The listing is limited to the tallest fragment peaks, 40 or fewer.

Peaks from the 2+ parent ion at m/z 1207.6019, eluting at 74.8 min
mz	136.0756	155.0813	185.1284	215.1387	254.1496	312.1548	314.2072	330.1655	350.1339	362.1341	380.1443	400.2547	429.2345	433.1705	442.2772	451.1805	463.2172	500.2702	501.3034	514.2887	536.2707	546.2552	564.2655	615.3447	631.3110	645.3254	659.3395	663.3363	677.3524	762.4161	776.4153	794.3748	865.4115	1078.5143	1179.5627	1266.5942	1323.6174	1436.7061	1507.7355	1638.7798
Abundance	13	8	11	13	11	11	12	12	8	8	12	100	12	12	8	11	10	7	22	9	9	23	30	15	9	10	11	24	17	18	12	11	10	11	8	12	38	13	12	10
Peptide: IAYDTLVMALGSTSNDFNTPGVK, 0.99
Modified residues: none; Formula: C106H168N26O36S; Calculated mass: 2413.1835 Da; Precursor mass error: +2.4 ppm; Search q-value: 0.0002; Neutral mass: 2413.189 Da
Peak assignments:
400.2547	y4
501.3034	y5
615.3447	y6
762.4161	y7
1078.5143	y10
1179.5627	y11
1266.5942	y12
1323.6174	y13
1436.7061	y14
1507.7355	y15
1638.7798	y16
185.1284	b2
463.2172	b4
564.2655	b5
677.3524	b6
776.4153	b7
546.2552	b5-H2O
659.3395	b6-H2O
536.2707	a5
155.0813	int. PG
215.1387	int. TL
254.1496	int. PGV
312.1548	int. DTL-H2O
314.2072	int. TLV
330.1655	int. DTL
350.1339	int. AYD
362.1341	int. YDT-H2O
380.1443	int. YDT
429.2345	int. DTLV
451.1805	int. AYDT
136.0756	imm. Y

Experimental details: The enzyme used for digestion was trypsin. How were the spectra acquired? On Q Exactive HF, using HCD.